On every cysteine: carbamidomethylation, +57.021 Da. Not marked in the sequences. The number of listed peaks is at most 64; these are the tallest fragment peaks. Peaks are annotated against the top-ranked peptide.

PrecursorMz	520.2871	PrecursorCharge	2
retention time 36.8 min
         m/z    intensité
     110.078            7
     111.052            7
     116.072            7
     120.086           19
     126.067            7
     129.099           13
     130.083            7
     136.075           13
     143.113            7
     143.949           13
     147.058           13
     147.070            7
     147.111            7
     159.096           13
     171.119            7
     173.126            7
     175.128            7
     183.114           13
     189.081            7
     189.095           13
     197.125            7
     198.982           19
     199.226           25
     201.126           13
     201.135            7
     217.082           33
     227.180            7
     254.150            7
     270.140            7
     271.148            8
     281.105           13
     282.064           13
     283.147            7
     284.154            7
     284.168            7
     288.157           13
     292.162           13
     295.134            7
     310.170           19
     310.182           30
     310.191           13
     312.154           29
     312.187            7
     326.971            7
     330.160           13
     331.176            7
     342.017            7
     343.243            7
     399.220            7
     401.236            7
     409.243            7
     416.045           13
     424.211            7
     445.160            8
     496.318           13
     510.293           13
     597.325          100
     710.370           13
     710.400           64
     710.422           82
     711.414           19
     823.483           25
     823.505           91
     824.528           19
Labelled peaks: y1 = 147.111, y2 = 310.182, y3 = 409.243, y4 = 510.293, y5 = 597.325, y6 = 710.400, y7 = 823.483, b2 = 217.082, b3 = 330.160, y1-H2O = 129.099, y1-NH3 = 130.083, y2-H2O = 292.162, b3-H2O = 312.154, a2 = 189.081, internal-STV-H2O = 270.140, internal-STV = 288.157, internal-ISTV = 401.236, imm. Y = 136.075, y6 isotope = 711.414
Peptide matches:
1. DTLISTVYK - very strong, 99%
Modified residues: none; Formula: C47H78N10O16; Mass error: -0.1 ppm; Precursor neutral mass: 1038.560 Da

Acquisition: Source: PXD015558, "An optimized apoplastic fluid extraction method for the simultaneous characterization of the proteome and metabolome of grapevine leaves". Species: Vitis vinifera. The sample: material: leaf apoplastic fluid; extract: apoplastic proteins, methanol/ammonium acetate precipitated, in-gel trypsin digest. enzyme=trypsin. The experiment used TripleTOF 6600 as its mass spectrometer.